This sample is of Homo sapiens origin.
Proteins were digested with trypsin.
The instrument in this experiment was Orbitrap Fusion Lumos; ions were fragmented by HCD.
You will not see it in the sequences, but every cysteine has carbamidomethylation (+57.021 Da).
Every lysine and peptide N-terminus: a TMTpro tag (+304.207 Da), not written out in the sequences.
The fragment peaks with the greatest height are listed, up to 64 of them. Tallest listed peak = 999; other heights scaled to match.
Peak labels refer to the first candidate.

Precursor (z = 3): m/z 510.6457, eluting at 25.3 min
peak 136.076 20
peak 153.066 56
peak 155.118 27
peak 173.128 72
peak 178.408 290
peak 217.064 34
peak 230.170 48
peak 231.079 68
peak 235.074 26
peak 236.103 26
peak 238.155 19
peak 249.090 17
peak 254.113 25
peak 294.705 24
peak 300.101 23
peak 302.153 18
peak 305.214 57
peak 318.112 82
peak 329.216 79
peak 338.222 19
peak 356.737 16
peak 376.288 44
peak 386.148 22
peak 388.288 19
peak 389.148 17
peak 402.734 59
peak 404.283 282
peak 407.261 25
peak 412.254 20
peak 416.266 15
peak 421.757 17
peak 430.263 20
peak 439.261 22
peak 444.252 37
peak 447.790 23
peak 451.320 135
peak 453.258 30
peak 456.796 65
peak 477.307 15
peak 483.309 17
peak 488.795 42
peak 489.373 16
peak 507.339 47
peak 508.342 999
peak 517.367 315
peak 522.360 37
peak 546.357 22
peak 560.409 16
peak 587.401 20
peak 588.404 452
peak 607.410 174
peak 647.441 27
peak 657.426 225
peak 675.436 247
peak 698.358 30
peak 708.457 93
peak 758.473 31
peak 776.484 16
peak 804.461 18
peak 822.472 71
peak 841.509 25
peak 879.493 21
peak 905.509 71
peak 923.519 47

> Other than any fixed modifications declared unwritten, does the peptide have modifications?
Yes. Modification entry: oxidation on M5.

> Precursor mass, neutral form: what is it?
Multiplying (m/z − 1.00728) by 3 gives a neutral mass of 1528.915 Da.

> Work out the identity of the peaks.
217.06 internal SM[Oxidation]-H2O
231.08 internal M[Oxidation]T-H2O
235.07 internal SM[Oxidation]
249.09 internal M[Oxidation]T
305.21 cleaved tag
376.29 a_1
404.28 b_1
451.32 y_1
489.37 a_2
508.34 y_2
517.37 b_2
560.41 a_3
588.40 b_3
607.41 y_3
647.44 a_4
657.43 b_4-H2O
675.44 b_4
708.46 y_4
758.47 b_5-CH4SO
804.46 b_5-H2O
822.47 b_5
905.51 b_6-H2O
923.52 b_6

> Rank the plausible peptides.
VIASM[Oxidation]TVGK
Certainty: 99%
Alternatives: none found

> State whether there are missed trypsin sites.
Missed cleavages: none.